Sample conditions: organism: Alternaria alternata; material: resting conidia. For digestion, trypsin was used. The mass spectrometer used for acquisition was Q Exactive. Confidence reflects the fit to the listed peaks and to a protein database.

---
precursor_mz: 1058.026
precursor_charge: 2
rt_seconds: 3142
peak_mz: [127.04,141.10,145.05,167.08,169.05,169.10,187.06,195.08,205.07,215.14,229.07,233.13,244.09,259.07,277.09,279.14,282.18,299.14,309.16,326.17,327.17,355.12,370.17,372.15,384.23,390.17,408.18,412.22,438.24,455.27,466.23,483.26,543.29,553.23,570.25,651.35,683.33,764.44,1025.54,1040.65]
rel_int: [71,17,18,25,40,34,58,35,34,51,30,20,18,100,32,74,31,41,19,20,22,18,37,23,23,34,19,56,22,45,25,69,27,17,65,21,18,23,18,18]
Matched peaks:
141.10: a2
169.10: b2
215.14: y2-CH4SO
279.14: y2
282.18: int LPA
299.14: int PSN
309.16: int PTQ-H2O
327.17: int PTQ
370.17: b4
372.15: int QQD
390.17: y3-H2O
408.18: y3
412.22: int PSNL
466.23: b5-NH3
483.26: b5
543.29: int PAIFN
570.25: int PTQQD
651.35: b7
1025.54: b10
Best candidate: APSNLPAIFNPTQQDIEM[Oxidation]L
Probability correct: 0.90
Other candidates: none in contention
Elemental formula: C93H147N23O31S
Theoretical neutral mass: 2114.0354 Da
Share of listed intensity explained: 50%
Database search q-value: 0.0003
Measured neutral mass: 2114.037 Da
Termini: one end was not made by the enzyme
Stretches of unproven order: A1-P2, S3-N4, P6-A7, I8-N10, P11-I16, M18-L19